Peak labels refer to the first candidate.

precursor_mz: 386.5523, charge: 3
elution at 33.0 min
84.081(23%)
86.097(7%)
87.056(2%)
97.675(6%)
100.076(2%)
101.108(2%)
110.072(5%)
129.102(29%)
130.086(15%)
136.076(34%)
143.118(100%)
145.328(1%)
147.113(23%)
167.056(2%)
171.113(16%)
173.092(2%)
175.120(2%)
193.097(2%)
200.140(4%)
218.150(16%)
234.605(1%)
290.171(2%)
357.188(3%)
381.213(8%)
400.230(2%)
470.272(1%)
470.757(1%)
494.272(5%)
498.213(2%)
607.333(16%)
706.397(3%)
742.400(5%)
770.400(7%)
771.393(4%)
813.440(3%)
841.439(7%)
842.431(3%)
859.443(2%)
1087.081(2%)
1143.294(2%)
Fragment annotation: y1 +K = 147.113, y2 +A = 218.150, y3 +Y = 381.213, y8^2+ = 494.272, b2 +AV = 171.113, b8^2+ = 470.757, y1-H2O = 129.102, y1-NH3 = 130.086, y2-H2O = 200.140, a2 = 143.118, int(AER) = 357.188, int(AERL) = 470.272, Imm-K-NH3 = 84.081, Imm-L/I = 86.097, Imm-K = 101.108, Imm-H = 110.072, Imm-Y = 136.076
ID: AVAERLHYAK (0.90)
Modified residues: none
Precursor mass error: -0.2 ppm
Share of listed intensity explained: 79%
Bonds covered: 4 of 9
Source protein: Uncharacterized protein (LtaPh_3300100, A0A640KW45)

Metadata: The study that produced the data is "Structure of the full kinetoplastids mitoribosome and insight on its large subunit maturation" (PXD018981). The study's record names Leishmania tarentolae and Trypanosoma cruzi cruzi. Enzyme: trypsin. Mass spectrometer: Q Exactive. Fragmentation method: HCD.